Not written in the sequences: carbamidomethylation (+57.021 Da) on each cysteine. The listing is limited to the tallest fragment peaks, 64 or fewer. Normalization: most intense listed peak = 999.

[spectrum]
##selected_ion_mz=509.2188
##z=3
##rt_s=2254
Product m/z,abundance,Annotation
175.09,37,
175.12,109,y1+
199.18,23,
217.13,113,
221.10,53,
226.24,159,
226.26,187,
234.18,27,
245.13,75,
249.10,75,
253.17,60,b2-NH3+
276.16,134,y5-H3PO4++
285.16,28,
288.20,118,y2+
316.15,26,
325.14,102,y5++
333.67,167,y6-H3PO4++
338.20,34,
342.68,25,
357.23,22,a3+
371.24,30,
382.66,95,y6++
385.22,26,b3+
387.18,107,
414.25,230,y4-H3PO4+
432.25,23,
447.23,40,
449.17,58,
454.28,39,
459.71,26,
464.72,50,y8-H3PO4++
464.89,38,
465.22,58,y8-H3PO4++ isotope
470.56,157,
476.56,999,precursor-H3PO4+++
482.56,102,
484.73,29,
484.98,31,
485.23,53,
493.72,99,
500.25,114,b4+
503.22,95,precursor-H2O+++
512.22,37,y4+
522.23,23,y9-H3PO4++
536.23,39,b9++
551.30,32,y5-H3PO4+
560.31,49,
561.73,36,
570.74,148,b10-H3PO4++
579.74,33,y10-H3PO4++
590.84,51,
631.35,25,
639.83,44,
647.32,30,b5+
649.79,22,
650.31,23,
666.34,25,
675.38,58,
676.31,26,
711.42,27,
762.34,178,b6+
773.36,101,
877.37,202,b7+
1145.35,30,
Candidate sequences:
- IRDDFDDHGS[Phospho]LR (confidence 0.99)
Modified residues: phosphorylation on S10 | Elemental formula: C60H93N20O25P | Calculated monoisotopic mass: 1524.6358 Da | Precursor error: -0.8 ppm | Share of listed intensity explained: 58% | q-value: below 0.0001 | Observed mass: 1524.635 Da | Order not fixed by the main ion series: I1-D3

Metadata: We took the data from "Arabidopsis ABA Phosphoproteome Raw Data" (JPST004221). Organism: Arabidopsis thaliana. The sample: strain: Col-0; genotype: wild type; material: root; treatment: abscisic acid (ABA); dose: 50 µM; time: 0 min; extract: phosphopeptide enrichment (HAMMOC). enzyme=trypsin. Data were collected with HCD fragmentation on Q Exactive.